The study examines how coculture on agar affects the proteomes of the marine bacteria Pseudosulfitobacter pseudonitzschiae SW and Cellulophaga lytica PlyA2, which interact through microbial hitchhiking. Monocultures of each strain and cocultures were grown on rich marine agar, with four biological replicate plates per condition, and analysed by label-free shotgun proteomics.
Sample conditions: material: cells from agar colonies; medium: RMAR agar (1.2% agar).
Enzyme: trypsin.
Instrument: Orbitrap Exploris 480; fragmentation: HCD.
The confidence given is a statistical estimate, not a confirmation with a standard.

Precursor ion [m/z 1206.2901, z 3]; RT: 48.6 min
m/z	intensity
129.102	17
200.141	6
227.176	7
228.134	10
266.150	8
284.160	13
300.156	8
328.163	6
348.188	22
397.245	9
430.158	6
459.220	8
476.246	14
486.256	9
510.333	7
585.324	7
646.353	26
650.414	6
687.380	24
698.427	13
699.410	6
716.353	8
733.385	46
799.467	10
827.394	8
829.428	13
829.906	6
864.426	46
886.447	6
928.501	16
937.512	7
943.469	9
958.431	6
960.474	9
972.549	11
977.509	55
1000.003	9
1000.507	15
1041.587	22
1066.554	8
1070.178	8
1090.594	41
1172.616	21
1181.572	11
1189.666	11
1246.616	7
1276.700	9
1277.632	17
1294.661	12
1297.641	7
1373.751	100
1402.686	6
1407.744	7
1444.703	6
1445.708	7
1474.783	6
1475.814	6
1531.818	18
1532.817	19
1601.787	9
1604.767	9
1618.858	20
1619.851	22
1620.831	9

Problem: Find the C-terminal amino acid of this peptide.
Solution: K (lysine).

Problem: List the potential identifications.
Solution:
1) LVKDELTELMGGDAEGINLSGTPSVILMSGLQGSGK (confidence 99%)

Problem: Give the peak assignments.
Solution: y1-H2O 129.102 | internal IN-CO 200.141 | internal IN 228.134 | b5-H2O++ 284.160 | internal EGI 300.156 | y4 348.188 | internal PSVI 397.245 | y5-NH3 459.220 | y5 476.246 | internal KDEL 486.256 | internal PSVIL 510.333 | b5 585.324 | y7 646.353 | y14++ 687.380 | y8-NH3 716.353 | y8 733.385 | b7 799.467 | b16++ 829.906 | y9 864.426 | b17++ 886.447 | b8 928.501 | b18++ 943.469 | y10-NH3 960.474 | y10 977.509 | b19++ 1000.003 | b19++ isotope 1000.507 | b9 1041.587 | y11 1090.594 | b10 1172.616 | y12 1189.666 | y13 1276.700 | y14 1373.751 | y15 1474.783 | y16 1531.818 | y16 isotope 1532.817 | b15 1601.787 | y17 1618.858 | y17 isotope 1619.851
Apparently also in the isolation window: LLLEPVNLLILDEPTNHLDLK, 2+, precursor 1206.69. Ions: b2 227.176 | y8 937.512 | y9 1066.554 | y11 1294.661 | y12 1407.744